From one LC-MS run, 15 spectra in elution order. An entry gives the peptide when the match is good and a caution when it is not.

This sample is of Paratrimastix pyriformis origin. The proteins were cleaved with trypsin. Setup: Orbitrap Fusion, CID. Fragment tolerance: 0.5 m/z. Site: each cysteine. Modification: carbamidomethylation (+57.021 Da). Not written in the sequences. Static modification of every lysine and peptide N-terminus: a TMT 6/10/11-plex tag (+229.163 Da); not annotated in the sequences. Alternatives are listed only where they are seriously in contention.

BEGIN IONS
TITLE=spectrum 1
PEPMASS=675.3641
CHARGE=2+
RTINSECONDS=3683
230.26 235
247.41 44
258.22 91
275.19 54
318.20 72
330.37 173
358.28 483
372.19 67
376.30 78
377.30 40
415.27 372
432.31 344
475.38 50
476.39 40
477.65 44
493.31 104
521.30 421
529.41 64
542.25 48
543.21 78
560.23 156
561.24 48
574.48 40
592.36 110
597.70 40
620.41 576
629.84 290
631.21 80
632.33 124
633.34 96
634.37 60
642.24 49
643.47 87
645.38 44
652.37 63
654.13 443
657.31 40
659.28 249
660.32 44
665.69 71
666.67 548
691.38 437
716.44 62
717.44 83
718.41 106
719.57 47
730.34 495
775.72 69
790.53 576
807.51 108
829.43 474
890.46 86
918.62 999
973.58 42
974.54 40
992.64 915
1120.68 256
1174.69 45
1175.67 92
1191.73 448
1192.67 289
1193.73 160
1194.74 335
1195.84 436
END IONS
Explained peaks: 432.31 = y3; 560.23 = y4; 659.28 = y5; 730.34 = y6; 829.43 = y7; 415.27 = y7++; 992.64 = y8; 358.28 = b1; 521.30 = b2; 620.41 = b3; 691.38 = b4; 790.53 = b5; 918.62 = b6; 1175.67 = b8; 318.20 = y2-NH3; 542.25 = y4-H2O; 543.21 = y4-NH3; 642.24 = y5-NH3; 493.31 = a2; 592.36 = a3; 330.37 = y5++ or a1; 666.67 = p-H2O++; 561.24 = y4 iso1; 660.32 = y5 iso1
Putative peptide: QYVAVQPCR [near certain]

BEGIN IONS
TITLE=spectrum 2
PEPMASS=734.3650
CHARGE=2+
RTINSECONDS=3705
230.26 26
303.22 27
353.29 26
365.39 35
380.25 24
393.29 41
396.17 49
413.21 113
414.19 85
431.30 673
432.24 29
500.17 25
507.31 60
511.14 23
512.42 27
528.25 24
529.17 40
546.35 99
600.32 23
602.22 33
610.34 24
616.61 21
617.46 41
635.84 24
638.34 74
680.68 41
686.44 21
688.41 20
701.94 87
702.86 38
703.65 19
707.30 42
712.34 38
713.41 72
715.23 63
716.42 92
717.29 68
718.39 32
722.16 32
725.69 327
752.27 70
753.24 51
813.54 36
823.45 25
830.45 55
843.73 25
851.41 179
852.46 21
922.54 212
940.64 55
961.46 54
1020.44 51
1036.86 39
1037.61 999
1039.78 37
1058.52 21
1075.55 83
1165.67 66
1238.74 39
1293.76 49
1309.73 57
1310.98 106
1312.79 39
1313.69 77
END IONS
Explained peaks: 303.22 = y2; 431.30 = y3; 546.35 = y4; 617.46 = y5; 716.42 = y6; 830.45 = y7; 961.46 = y8; 1075.55 = y9; 393.29 = b1; 507.31 = b2; 638.34 = b3; 752.27 = b4; 851.41 = b5; 922.54 = b6; 1037.61 = b7; 1165.67 = b8; 1293.76 = b9; 413.21 = y3-H2O; 528.25 = y4-H2O; 600.32 = y5-NH3; 1058.52 = y9-NH3; 1020.44 = b7-NH3; 365.39 = a1; 610.34 = a3; 823.45 = a5; 725.69 = p-H2O++; 432.24 = y3 iso1; 852.46 = b5 iso1
Putative peptide: YNMNVAN[Deamidated]QQR [near certain]

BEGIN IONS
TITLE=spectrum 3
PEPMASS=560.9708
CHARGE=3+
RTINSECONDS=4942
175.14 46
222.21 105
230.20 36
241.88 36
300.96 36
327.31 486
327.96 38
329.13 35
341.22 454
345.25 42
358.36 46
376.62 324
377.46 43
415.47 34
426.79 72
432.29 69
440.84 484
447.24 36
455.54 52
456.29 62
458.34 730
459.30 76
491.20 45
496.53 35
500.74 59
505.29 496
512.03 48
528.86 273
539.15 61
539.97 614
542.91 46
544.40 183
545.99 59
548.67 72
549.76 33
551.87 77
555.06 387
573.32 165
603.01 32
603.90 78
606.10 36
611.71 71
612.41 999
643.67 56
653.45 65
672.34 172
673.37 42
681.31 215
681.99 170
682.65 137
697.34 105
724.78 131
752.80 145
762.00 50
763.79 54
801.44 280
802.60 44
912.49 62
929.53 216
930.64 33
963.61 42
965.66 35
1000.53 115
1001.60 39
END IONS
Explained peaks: 175.14 = y1; 345.25 = y3; 458.34 = y4; 573.32 = y5; 672.34 = y6; 801.44 = y7; 929.53 = y8; 1000.53 = y9; 500.74 = y9++; 358.36 = b1; 544.40 = b2; 681.31 = b3; 341.22 = b3++; 376.62 = b4++; 440.84 = b5++; 505.29 = b6++; 612.41 = b8++; 697.34 = b10++; 912.49 = y8-NH3; 459.30 = y4 iso1; 673.37 = y6 iso1; 802.60 = y7 iso1; 930.64 = y8 iso1; 1001.60 = y9 iso1
Putative peptide: QWHAQQ[Deamidated]VDIGIR [very likely]

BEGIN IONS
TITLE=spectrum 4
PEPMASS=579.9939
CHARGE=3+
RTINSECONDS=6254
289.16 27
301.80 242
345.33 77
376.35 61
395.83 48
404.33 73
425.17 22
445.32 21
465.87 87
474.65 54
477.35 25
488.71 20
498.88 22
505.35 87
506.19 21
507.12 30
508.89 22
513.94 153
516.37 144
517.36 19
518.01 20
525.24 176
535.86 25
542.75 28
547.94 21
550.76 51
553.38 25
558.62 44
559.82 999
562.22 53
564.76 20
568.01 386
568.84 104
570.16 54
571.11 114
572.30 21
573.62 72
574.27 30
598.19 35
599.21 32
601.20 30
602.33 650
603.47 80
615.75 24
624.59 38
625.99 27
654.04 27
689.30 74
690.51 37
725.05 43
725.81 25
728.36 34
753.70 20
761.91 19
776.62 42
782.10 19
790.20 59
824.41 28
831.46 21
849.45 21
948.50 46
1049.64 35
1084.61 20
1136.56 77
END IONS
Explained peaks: 376.35 = y1; 505.35 = y2; 602.33 = y3; 301.80 = y3++; 395.83 = y5++; 445.32 = y6++; 601.20 = b3; 849.45 = b5; 948.50 = b6; 1049.64 = b7; 525.24 = b7++; 1136.56 = b8; 465.87 = b6-H2O++; 516.37 = b7-H2O++; 559.82 = b8-H2O++; 506.19 = y2 iso1; 603.47 = y3 iso1
Putative peptide: IEQ[Deamidated]FTVTSPEK [very likely]

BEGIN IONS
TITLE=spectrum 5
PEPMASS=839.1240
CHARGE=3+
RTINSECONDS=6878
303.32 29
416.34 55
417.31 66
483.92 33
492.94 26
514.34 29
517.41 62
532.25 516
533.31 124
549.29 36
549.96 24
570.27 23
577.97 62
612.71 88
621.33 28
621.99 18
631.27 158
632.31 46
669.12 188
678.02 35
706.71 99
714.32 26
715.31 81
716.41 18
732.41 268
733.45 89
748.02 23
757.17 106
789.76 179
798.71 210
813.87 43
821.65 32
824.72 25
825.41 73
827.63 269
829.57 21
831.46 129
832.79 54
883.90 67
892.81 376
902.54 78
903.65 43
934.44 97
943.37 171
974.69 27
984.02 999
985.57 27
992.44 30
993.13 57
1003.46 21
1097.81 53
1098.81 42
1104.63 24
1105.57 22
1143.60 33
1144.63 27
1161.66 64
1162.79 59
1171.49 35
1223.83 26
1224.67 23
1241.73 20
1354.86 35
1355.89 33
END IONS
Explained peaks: 303.32 = y2; 417.31 = y3; 532.25 = y4; 631.27 = y5; 732.41 = y6; 831.46 = y7; 902.54 = y8; 1104.63 = y10; 1161.66 = y11; 416.34 = b2; 517.41 = b3; 1097.81 = b9; 1241.73 = b11; 1354.86 = b12; 678.02 = b12++; 706.71 = b13++; 757.17 = b14++; 892.81 = b17++; 943.37 = b18++; 514.34 = y4-H2O; 714.32 = y6-H2O; 985.57 = y9-H2O; 1143.60 = y11-H2O; 669.12 = b12-H2O++; 748.02 = b14-H2O++; 798.71 = b15-H2O++; 984.02 = b19-H2O++; 715.31 = y6-NH3 or b5; 533.31 = y4 iso1; 632.31 = y5 iso1; 733.45 = y6 iso1; 903.65 = y8 iso1; 1098.81 = b9 iso1; 1162.79 = y11 iso1; 1355.89 = b12 iso1
Putative peptide: SVTPTPTALGSIGTTAVTVN[Deamidated]NQR [likely]; alternatively SVTPTPTALGSIGTTAVTVNN[Deamidated]QR [long shot]; alternatively SVTPTPTALGSIGTTAVTVNNQ[Deamidated]R [long shot]

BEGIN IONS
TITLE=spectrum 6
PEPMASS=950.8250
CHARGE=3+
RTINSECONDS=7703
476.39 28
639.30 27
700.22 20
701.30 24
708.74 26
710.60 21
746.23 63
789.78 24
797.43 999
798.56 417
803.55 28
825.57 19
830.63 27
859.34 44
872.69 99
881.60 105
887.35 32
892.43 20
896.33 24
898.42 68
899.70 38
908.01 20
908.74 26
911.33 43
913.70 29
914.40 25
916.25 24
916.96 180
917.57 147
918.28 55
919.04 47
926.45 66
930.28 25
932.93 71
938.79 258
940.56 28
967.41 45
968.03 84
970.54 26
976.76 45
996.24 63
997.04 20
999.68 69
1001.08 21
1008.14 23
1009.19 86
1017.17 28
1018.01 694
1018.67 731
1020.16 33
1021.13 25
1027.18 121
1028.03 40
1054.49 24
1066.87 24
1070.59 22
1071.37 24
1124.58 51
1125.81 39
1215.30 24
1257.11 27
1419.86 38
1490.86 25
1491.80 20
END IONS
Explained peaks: 797.43 = y7; 898.42 = y8; 999.68 = y9; 1070.59 = y10; 476.39 = b2; 639.30 = b3; 1124.58 = b8; 1419.86 = b11; 1490.86 = b12; 1027.18 = b18++; 916.96 = b16-H2O++; 1018.01 = b18-H2O++; 881.60 = b15-H2O++ or y8-NH3; 798.56 = y7 iso1; 1491.80 = b12 iso1
Putative peptide: FVYPDDSAPVVASTTATTPPPPSFR with an M+1 precursor [very likely]

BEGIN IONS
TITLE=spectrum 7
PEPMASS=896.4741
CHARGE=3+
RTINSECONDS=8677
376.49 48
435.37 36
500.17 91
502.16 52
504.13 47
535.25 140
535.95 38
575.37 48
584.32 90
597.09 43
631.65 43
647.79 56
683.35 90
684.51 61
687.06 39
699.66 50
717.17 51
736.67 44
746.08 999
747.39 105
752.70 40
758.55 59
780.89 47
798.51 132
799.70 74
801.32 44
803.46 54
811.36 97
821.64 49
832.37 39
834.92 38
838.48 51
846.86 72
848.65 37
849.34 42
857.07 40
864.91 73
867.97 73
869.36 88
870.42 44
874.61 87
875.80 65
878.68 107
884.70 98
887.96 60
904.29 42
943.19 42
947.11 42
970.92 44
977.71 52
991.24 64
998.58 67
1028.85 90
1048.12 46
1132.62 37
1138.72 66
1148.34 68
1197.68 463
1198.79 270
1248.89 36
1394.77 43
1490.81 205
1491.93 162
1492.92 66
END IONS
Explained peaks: 575.37 = y5; 1138.72 = y10; 1490.81 = y14; 746.08 = y14++; 584.32 = b3; 683.35 = b4; 798.51 = b5; 869.36 = b6; 998.58 = b7; 500.17 = b7++; 535.25 = b8++; 1197.68 = b9; 799.70 = b5 iso1; 870.42 = b6 iso1; 1198.79 = b9 iso1; 1491.93 = y14 iso1
Putative peptide: QILVDAEAQPPSAFSSQ[Deamidated]LADITR [very likely]

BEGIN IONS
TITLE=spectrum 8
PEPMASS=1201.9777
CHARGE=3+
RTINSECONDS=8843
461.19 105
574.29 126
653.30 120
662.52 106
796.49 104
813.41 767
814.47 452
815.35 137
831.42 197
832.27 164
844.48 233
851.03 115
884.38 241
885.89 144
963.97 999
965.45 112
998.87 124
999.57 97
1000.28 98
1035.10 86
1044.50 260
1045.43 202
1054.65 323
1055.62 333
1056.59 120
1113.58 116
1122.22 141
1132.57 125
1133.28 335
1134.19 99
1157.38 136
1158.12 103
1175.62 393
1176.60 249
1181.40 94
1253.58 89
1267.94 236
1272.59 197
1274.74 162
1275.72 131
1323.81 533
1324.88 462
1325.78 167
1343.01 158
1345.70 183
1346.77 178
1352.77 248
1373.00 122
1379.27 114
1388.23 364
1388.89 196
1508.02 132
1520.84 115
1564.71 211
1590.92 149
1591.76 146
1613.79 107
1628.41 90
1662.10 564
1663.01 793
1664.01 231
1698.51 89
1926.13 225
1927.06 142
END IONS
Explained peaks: 461.19 = y4; 574.29 = y5; 813.41 = y8; 884.38 = y9; 1044.50 = y10; 844.48 = b6; 1054.65 = b8; 1323.81 = b11; 662.52 = b11++; 1590.92 = b14; 1662.10 = b15; 1157.38 = b22++; 796.49 = y8-NH3; 1272.59 = y12-H2O; 814.47 = y8 iso1; 1045.43 = y10 iso1; 1324.88 = b11 iso1; 1591.76 = b14 iso1
Putative peptide: STPLSEPLPTAPVAAPESPAVAVM[Oxidation]CAPAALQSAR with an M+1 precursor [likely]; alternatively STPLSEPLPTAPVAAPESP[Oxidation]AVAVMCAPAALQSAR with an M+1 precursor [long shot]

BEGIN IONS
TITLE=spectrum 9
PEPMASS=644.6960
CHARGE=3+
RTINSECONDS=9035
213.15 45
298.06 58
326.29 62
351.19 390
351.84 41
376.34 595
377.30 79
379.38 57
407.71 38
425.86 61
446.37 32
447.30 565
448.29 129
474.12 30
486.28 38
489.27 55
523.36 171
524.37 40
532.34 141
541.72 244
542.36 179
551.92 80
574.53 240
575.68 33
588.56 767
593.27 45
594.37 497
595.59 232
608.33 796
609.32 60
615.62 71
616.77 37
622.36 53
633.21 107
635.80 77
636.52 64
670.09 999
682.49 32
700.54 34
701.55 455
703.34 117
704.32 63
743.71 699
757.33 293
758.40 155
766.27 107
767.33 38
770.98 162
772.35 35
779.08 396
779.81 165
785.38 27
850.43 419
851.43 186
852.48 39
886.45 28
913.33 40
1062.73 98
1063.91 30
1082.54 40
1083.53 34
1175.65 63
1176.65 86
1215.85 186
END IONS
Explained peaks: 376.34 = y1; 447.30 = y2; 594.37 = y3; 757.33 = y4; 379.38 = y4++; 1082.54 = y7; 541.72 = y7++; 489.27 = b3; 703.34 = b5; 850.43 = b6; 425.86 = b6++; 1175.65 = b9; 588.56 = b9++; 670.09 = b10++; 743.71 = b11++; 779.08 = b12++; 377.30 = y1 iso1; 448.29 = y2 iso1; 704.32 = b5 iso1; 758.40 = y4 iso1; 851.43 = b6 iso1; 1083.53 = y7 iso1
Putative peptide: MAGTLFPDIYFAK [near certain]

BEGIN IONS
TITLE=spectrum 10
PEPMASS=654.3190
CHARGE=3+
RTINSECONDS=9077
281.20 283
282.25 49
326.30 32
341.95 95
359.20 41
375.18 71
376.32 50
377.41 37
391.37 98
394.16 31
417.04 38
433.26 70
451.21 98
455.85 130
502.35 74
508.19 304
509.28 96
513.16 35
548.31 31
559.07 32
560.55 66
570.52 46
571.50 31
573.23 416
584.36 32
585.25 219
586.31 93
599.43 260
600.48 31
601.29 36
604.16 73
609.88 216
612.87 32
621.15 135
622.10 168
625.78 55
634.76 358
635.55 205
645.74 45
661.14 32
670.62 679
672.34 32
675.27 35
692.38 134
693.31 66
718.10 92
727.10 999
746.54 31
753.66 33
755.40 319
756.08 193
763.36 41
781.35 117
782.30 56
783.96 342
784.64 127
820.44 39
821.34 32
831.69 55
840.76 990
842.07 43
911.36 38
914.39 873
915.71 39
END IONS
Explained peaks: 281.20 = y2; 394.16 = y3; 451.21 = y4; 508.19 = y5; 621.15 = y6; 692.38 = y7; 820.44 = y9; 359.20 = b1; 585.25 = b3; 781.35 = b5; 391.37 = b5++; 599.43 = b9++; 634.76 = b10++; 670.62 = b11++; 727.10 = b12++; 755.40 = b13++; 783.96 = b14++; 840.76 = b15++; 914.39 = b16++; 718.10 = b12-H2O++; 509.28 = y5 iso1; 586.31 = b3 iso1; 693.31 = y7 iso1; 782.30 = b5 iso1
Putative peptide: EPEPVEDDGAALGGLFD with an M+1 precursor [very likely]

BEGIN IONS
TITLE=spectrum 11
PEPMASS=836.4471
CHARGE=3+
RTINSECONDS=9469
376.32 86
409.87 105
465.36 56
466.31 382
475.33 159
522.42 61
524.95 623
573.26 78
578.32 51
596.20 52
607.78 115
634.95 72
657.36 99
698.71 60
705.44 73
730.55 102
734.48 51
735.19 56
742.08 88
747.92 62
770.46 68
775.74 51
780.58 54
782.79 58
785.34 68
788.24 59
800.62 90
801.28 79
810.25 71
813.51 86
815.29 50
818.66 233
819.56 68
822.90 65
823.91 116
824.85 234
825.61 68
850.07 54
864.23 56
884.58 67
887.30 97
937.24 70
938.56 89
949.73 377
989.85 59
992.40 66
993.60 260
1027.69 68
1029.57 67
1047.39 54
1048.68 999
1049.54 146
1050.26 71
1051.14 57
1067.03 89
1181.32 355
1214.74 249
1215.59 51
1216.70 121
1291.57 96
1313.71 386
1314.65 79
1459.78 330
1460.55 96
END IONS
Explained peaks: 522.42 = y4; 864.23 = y7; 992.40 = y9; 1291.57 = y12; 1459.78 = y14; 949.73 = b6; 475.33 = b6++; 1048.68 = b7; 524.95 = b7++; 1216.70 = b9; 1313.71 = b10; 657.36 = b10++; 887.30 = b15++; 993.60 = b17++; 1067.03 = b18++; 1181.32 = b20++; 813.51 = b14-H2O++; 1049.54 = b7 iso1; 1314.65 = b10 iso1
Putative peptide: LYQTTLVPAPTTAGENVFEVQ [very likely]

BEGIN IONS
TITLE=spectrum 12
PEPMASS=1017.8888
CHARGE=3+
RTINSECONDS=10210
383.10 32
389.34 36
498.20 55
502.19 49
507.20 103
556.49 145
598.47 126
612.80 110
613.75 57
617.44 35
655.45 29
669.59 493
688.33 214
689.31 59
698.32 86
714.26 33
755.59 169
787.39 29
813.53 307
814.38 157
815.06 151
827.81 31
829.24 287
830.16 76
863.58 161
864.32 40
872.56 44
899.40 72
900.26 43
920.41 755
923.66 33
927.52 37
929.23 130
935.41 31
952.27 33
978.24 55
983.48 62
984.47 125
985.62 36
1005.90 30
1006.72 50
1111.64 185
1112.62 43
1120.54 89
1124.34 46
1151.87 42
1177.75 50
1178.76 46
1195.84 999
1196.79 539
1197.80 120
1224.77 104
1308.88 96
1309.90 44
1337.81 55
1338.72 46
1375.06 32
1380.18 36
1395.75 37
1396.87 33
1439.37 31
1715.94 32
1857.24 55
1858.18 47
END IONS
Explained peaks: 389.34 = y3; 813.53 = y7; 983.48 = y9; 1195.84 = y11; 598.47 = y11++; 1308.88 = y12; 1395.75 = y13; 688.33 = b4; 899.40 = b7; 507.20 = b8++; 1111.64 = b9; 1224.77 = b10; 612.80 = b10++; 1337.81 = b11; 669.59 = b11++; 755.59 = b13++; 829.24 = b14++; 872.56 = b15++; 1857.24 = b16; 929.23 = b16++; 1120.54 = b20++; 1439.37 = b26++; 1177.75 = y11-H2O; 863.58 = b15-H2O++; 920.41 = b16-H2O++; 984.47 = a8; 556.49 = b3-H2O or b9++; 689.31 = b4 iso1; 814.38 = y7 iso1; 900.26 = b7 iso1; 1112.62 = b9 iso1; 1196.79 = y11 iso1; 1338.72 = b11 iso1; 1396.87 = y13 iso1; 1858.18 = b16 iso1
Putative peptide: ACLNPGGIVILGDFSIPDGLPQAQLTR [very likely]

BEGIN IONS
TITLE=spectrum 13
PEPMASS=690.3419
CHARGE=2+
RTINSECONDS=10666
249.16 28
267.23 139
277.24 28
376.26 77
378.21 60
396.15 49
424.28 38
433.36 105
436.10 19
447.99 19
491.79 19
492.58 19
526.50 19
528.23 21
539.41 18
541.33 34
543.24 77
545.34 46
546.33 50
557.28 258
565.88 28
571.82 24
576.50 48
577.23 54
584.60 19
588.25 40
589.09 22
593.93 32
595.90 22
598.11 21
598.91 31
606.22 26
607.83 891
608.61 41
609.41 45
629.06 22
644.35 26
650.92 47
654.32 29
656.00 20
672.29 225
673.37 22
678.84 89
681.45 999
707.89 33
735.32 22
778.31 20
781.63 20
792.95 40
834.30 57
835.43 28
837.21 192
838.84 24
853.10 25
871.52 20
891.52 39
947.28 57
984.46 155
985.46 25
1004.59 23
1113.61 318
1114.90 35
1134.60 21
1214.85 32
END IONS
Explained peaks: 267.23 = y2; 396.15 = y3; 543.24 = y4; 577.23 = b3; 984.46 = b6; 1113.61 = b7; 249.16 = y2-H2O; 378.21 = y3-H2O; 672.29 = b4-H2O or y5-H2O; 681.45 = p-H2O++; 985.46 = b6 iso1
Putative peptide: MSELFFETF [near certain]

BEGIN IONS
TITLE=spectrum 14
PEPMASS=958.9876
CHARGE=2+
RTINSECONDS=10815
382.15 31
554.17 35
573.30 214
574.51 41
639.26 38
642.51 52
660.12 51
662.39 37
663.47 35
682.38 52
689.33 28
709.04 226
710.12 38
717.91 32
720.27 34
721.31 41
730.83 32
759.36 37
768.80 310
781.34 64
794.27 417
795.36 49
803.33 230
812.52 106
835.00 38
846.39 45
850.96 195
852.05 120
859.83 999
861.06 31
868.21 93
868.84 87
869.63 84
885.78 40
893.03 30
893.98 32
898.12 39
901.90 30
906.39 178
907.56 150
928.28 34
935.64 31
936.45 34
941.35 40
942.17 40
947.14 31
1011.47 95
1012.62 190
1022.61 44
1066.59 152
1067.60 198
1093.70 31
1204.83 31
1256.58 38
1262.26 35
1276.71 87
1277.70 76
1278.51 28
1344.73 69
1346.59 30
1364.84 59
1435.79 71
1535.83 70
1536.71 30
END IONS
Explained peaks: 382.15 = y3; 554.17 = y5; 1011.47 = y9; 1344.73 = y11; 573.30 = b3; 906.39 = b5; 1066.59 = b6; 1276.71 = b8; 1535.83 = b11; 1277.70 = b8 iso1; 1536.71 = b11 iso1
Putative peptide: ETLFWCPLSATSLY [very likely]

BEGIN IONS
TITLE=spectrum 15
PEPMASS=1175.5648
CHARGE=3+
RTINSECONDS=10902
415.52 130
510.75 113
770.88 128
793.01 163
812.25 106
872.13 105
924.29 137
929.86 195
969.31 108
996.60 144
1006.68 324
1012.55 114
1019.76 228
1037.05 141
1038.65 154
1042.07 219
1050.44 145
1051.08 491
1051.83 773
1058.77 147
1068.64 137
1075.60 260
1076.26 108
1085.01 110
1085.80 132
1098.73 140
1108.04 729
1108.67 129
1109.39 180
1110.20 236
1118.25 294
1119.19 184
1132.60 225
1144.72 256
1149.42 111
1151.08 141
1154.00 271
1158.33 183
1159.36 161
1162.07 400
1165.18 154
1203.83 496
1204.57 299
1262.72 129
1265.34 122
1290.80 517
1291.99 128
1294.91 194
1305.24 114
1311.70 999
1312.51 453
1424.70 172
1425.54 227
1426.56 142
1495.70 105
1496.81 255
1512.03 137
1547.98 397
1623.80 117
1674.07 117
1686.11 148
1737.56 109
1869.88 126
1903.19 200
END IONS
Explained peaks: 996.60 = y8; 1311.70 = y11; 1424.70 = y12; 1495.70 = y13; 1623.80 = y14; 1012.55 = y18++; 1118.25 = y20++; 1019.76 = b7; 1132.60 = b8; 1203.83 = b9; 1290.80 = b10; 1674.07 = b14; 1051.08 = b18++; 1108.04 = b19++; 1265.34 = b22++; 1512.03 = b26++; 1006.68 = b17-H2O++; 1098.73 = b19-H2O++; 1291.99 = b10 iso1; 1312.51 = y11 iso1
Putative peptide: LADLDDFIASPNTADLQAIGEECFGEALYH [very likely]